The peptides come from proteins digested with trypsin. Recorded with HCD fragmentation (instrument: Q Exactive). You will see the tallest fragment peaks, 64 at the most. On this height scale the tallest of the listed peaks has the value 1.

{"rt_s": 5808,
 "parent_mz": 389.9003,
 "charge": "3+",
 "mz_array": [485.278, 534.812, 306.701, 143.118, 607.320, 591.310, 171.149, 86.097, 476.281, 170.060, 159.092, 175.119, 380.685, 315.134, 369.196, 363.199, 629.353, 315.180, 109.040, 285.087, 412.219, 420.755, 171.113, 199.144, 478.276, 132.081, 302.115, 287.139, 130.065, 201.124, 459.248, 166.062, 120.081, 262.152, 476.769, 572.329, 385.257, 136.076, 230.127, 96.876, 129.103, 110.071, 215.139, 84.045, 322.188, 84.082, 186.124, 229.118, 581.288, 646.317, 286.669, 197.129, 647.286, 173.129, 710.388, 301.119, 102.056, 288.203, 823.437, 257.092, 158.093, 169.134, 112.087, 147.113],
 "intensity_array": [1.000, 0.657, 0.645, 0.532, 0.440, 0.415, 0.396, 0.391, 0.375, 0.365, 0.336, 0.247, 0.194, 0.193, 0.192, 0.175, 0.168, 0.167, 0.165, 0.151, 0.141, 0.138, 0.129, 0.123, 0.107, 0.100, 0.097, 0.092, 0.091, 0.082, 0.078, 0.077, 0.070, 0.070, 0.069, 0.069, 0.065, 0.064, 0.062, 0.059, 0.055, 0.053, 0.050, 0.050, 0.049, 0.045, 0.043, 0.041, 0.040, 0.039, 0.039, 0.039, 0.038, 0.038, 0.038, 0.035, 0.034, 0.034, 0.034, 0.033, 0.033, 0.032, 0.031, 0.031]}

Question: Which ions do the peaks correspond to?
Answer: 175.119 = y1, 288.203 = y2, 385.257 = y3, 306.701 = y5++, 420.755 = y7++, 485.278 = y8++, 534.812 = y9++, 199.144 = b2, 158.093 = y1-NH3, 710.388 = y6-NH3, 476.769 = y8-NH3++, 171.149 = a2, 201.124 = int(VE-CO), 229.118 = int(VE), 84.045 = Imm-E-H2O, 86.097 = Imm-L/I, 102.056 = Imm-E, 112.087 = Imm-R-NH3

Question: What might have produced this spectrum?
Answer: VVELDARPLR
Probability correct: 99%

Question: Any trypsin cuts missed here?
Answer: None present.

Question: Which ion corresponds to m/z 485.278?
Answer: Assignment for m/z 485.278: y8++, i.e. the last 8 residues (ELDARPLR), charge 2+.

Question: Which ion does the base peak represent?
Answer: m/z 485.278 represents y8++, namely the last 8 residues (ELDARPLR), charge 2+.